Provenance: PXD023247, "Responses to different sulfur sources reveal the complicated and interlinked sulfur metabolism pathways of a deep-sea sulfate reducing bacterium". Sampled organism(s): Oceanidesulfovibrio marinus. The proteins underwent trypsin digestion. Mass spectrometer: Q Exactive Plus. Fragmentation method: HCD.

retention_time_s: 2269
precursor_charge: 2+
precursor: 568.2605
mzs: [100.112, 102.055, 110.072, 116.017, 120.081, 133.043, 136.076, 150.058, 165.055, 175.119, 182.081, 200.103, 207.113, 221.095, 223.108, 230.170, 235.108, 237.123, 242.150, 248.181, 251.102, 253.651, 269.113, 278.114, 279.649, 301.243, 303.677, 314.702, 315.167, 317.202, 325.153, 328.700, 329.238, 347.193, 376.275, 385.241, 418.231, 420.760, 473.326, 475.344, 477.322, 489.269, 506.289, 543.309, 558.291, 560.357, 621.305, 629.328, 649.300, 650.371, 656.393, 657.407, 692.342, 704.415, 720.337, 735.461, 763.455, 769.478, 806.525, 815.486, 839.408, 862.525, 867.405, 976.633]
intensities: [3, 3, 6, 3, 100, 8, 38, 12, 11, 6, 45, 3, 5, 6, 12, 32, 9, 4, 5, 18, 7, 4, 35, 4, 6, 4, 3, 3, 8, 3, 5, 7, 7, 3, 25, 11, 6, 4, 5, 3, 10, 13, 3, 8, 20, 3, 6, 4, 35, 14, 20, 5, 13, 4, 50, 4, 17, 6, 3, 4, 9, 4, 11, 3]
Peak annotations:
* 182.081 = y1
* 269.113 = y2
* 418.231 = b2
* 489.269 = b3
* 649.300 = b4
* 720.337 = b5
* 867.405 = b6
* 251.102 = y2-18
* 621.305 = a4
* 692.342 = a5
* 839.408 = a6
* 207.113 = int(FS-28)
* 235.108 = int(FS)
* 120.081 = imm(F)
* 133.043 = imm(C(cam))
* 136.076 = imm(Y)
* 230.170 = tag ion
Ranked matches:
* (+229.16)-GMAC(+57.02)AFSY - 99%
Mods: a TMT 6/10/11-plex tag on the N-terminus and carbamidomethylation on C4 | Molecular formula: C47[13C]4H75N10[15N]O14S2 | Mass error: +2.1 ppm | Matched intensity: 56% | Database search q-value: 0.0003 | Species: Oceanidesulfovibrio marinus | Neutral mass: 1134.506 Da | Specificity: one end was not made by the enzyme | Stretches of unproven order: G1-M2